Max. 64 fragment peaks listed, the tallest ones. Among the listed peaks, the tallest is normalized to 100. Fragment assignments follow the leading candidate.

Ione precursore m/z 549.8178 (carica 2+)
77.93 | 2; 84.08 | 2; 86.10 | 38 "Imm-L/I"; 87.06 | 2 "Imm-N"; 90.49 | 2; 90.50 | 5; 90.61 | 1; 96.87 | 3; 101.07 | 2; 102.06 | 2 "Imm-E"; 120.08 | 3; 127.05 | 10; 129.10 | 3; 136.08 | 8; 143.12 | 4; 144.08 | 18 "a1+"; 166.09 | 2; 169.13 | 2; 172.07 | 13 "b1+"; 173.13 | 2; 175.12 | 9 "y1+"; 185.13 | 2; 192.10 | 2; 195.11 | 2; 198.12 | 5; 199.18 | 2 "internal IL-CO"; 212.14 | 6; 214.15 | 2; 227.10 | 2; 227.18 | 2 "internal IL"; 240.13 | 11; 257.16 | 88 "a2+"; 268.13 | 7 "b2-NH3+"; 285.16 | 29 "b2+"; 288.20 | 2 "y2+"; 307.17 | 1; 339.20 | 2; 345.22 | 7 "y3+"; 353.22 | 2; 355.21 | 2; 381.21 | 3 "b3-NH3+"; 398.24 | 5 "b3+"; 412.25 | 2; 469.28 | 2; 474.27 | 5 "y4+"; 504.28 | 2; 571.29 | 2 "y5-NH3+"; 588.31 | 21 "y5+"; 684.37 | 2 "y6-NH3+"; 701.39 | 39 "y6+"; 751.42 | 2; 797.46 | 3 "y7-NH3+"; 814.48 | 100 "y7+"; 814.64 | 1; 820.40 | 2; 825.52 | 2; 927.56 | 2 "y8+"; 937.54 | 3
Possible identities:
- [+57.0215]-NILLNEGLR (85%)
- something unlisted (15%)
Formula: C47H83N15O15 | Matched intensity: 79% | Backbone bonds with an ion: 8 of 8 | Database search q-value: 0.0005 | Precursor neutral mass: 1097.621 Da

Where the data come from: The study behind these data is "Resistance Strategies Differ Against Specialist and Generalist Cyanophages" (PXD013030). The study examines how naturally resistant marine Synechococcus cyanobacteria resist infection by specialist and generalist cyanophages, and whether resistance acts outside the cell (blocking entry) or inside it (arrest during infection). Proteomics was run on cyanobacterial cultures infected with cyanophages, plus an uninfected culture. Sample conditions: organism: Synechococcus; treatment: cyanophage infection. The digestion used trypsin. Fragment spectra were generated by HCD and measured on Q Exactive.